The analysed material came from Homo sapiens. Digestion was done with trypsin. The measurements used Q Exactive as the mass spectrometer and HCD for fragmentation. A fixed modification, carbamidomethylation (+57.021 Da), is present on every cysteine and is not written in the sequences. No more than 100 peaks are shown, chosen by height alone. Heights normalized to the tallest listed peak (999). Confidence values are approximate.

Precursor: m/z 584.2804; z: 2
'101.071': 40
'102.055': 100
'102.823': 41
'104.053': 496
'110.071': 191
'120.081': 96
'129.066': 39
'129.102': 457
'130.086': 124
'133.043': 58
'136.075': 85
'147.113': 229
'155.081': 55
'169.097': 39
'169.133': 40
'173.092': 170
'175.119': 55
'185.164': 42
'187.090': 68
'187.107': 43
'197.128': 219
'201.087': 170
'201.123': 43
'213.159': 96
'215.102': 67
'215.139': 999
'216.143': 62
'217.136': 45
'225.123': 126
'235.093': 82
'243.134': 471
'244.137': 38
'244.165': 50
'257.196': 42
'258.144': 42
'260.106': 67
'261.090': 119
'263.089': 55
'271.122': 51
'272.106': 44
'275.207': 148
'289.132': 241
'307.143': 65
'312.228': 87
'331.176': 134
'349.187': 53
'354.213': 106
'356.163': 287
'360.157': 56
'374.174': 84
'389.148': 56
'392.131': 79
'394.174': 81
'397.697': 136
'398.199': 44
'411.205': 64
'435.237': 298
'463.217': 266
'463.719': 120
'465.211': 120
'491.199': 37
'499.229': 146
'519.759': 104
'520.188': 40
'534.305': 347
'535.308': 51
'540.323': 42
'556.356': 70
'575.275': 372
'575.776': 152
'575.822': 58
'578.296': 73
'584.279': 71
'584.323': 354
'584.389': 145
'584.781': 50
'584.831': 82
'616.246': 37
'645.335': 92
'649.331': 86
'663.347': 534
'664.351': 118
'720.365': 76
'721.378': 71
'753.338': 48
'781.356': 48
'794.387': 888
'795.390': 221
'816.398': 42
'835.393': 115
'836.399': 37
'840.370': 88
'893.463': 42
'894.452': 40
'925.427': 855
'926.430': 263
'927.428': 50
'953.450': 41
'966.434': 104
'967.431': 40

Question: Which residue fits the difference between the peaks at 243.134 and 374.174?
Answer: Gap: 131.040 | Match: methionine (M) | Residue mass: 131.040

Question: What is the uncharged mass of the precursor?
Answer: Taking the proton mass 1.00728 off the m/z and then multiplying by 2 gives 1166.546 Da.

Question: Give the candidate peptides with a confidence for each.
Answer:
* ELMMEVCKK (very strong)

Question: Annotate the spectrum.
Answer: y1 at 147.113, y2 at 275.207, y3 at 435.237, y4 at 534.305, y5 at 663.347, y6 at 794.387, y6^2 at 397.697, y7 at 925.427, y7^2 at 463.217, y8^2 at 519.759, b2 at 243.134, b3 at 374.174, y1-H2O at 129.102, y1-NH3 at 130.086, y2-H2O at 257.196, y5-H2O at 645.335, b2-H2O at 225.123, b3-H2O at 356.163, b5-H2O at 616.246, a1 at 102.055, a2 at 215.139, p-H2O^2 at 575.275, p^2 at 584.279, internal-MM-CO at 235.093, internal-VC at 260.106, internal-ME at 261.090, internal-MM at 263.089, internal-CK at 289.132, internal-MEV at 360.157, internal-EVC at 389.148, internal-MME at 392.131, internal-MMEV at 491.199, internal-MEVC at 520.188, Imm-M at 104.053, Imm-C(cam) at 133.043, a2 13C at 216.143, b2 13C at 244.137, y6^2 13C at 398.199, y7^2 13C at 463.719, y4 13C at 535.308, p-H2O^2 13C at 575.776, p^2 13C at 584.781, y5 13C at 664.351, y6 13C at 795.390, y7 13C at 926.430, y7 13C2 at 927.428

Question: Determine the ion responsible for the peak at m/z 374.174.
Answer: The ion b3 gives the peak at m/z 374.174; it corresponds to the first 3 residues (ELM), charge 1+.